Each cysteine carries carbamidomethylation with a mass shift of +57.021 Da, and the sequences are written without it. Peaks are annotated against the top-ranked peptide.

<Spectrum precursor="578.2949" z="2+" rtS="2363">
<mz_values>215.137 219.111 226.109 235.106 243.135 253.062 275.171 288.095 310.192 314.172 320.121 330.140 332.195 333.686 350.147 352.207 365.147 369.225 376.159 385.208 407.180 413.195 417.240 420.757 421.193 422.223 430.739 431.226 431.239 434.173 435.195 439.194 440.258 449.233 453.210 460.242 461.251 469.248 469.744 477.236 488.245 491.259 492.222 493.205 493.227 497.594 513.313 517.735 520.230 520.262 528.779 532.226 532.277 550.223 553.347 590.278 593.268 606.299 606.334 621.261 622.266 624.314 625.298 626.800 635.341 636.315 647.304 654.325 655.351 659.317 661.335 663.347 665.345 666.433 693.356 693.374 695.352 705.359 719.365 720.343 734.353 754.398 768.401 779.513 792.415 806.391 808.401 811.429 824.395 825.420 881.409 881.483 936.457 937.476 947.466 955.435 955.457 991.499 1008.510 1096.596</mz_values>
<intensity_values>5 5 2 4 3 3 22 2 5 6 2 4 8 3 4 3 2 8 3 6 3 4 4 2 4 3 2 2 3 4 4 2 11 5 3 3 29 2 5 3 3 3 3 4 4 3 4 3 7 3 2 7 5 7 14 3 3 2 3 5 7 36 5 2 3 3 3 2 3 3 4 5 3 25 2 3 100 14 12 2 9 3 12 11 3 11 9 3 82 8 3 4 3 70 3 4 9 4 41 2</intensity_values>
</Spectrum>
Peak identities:
m/z 275.171: y3 +AGK
m/z 461.251: y4 +W
m/z 624.314: y5 +Y
m/z 824.395: y7 +EA
m/z 937.476: y8 +L
m/z 469.248: y8 2+
m/z 1008.510: y9 +A
m/z 219.111: b2 +FA
m/z 332.195: b3 +L
m/z 532.277: b5 +EA
m/z 695.352: b6 +Y
m/z 881.409: b7 +W
m/z 806.391: y7-H2O
m/z 460.242: y8-H2O 2+
m/z 991.499: y9-NH3
m/z 215.137: internal-LE-CO
m/z 235.106: internal-AY
m/z 243.135: internal-LE
m/z 314.172: internal-ALE
m/z 350.147: internal-YW
m/z 385.208: internal-ALEA
m/z 477.236: internal-LEAY
m/z 492.222: internal-AYWA
Top hit: FALEAYWAGK (almost certain, 99%)
Error: -0.7 ppm; Share of listed intensity explained: 56%; Bonds covered: 6 of 9; Species: Caulobacter vibrioides; Residues whose order the peaks leave open: E4-A5, A8-K10
Likely interfering peptide: RVDAVISHNSIDQVILIAPPR [z=4] - y3 369.225, y4 440.258, y5 553.347, y6 666.433, y7 779.513

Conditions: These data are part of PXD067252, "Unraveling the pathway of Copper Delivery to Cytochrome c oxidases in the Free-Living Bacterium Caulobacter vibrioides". Species of origin: Caulobacter vibrioides NA1000. The sample: strain: NA1000; material: whole cells. The proteins had been digested by trypsin. For these measurements the instrument was timsTOF Pro.